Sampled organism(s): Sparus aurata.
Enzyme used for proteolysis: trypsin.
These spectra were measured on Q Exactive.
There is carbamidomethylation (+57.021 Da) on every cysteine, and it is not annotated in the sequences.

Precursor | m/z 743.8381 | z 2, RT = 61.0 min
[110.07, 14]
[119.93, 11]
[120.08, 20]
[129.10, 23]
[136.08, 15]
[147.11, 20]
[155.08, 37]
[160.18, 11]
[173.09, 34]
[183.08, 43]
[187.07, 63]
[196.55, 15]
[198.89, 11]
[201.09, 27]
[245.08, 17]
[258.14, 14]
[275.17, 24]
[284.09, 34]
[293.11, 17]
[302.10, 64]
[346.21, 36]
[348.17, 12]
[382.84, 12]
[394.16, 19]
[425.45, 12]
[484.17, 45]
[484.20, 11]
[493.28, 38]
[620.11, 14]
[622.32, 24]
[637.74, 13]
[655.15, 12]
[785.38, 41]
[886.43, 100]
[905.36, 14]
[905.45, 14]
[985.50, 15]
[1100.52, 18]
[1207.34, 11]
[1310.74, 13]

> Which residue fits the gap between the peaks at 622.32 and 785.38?
The difference is 163.06, which corresponds to tyrosine (Y), residue mass 163.06.

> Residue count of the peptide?
It contains 13 residues.

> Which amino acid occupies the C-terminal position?
Lysine [K].

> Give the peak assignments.
147.11: y1 +K; 275.17: y2 +Q; 346.21: y3 +A; 493.28: y4 +F; 622.32: y5 +E; 785.38: y6 +Y; 886.43: y7 +T; 985.50: y8 +V; 1100.52: y9 +D; 201.09: b2 +EA; 129.10: y1-H2O; 258.14: y2-NH3; 183.08: b2-H2O; 484.17: b5-H2O; 173.09: a2; 187.07: internal GE; 245.08: internal ED; 284.09: internal GED-H2O; 293.11: internal YE; 302.10: internal GED; 394.16: internal TYE; 120.08: Imm-F; 136.08: Imm-Y

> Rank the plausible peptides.
- EAGEDVTYEFAQK	firm